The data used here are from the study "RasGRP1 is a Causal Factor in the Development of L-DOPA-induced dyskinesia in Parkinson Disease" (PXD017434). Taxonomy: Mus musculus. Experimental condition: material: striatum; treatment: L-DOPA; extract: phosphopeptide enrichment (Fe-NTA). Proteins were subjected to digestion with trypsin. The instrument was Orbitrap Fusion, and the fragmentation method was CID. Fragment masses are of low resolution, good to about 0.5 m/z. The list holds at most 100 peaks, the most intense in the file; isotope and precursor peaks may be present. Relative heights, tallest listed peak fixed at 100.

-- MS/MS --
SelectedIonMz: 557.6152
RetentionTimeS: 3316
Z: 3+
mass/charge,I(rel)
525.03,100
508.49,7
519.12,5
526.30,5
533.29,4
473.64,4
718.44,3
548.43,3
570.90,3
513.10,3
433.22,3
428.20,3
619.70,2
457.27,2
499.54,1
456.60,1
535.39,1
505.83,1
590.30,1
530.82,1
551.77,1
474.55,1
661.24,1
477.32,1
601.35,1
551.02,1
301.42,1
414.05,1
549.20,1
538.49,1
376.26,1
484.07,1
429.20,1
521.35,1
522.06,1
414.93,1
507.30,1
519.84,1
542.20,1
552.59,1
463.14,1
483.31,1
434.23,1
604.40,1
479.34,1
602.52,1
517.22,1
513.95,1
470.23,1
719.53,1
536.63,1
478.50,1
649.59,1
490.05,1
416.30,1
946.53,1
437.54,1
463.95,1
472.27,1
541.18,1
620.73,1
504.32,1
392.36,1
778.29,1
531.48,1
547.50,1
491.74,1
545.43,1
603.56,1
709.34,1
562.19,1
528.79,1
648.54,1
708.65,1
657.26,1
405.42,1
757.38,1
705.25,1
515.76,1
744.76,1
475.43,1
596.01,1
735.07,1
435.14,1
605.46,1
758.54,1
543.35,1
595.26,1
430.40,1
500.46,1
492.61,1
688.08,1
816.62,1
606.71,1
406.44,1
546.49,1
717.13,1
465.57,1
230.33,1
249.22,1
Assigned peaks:
433.22 y2
434.23 y2 iso1
513.10 b7-98(2+)
525.03 precursor-98(3+)
548.43 y3
570.90 b8-98(2+)
Call: [+229.1629]-QYS[+79.9663]QHGLDGK[+229.1629]
Conf.: strong
Mods: a TMT 6/10/11-plex tag on the N-terminus, phosphorylation on S3 and a TMT 6/10/11-plex tag on K10
Theoretical neutral mass: 1669.8231 Da
Mass error: +0.4 ppm
Share of listed intensity explained: 60%
Protein: Exocyst complex component 7 (Exoc7, O35250)
Location: 281-290
Residues whose order the peaks leave open: Q1-L7, G9-K10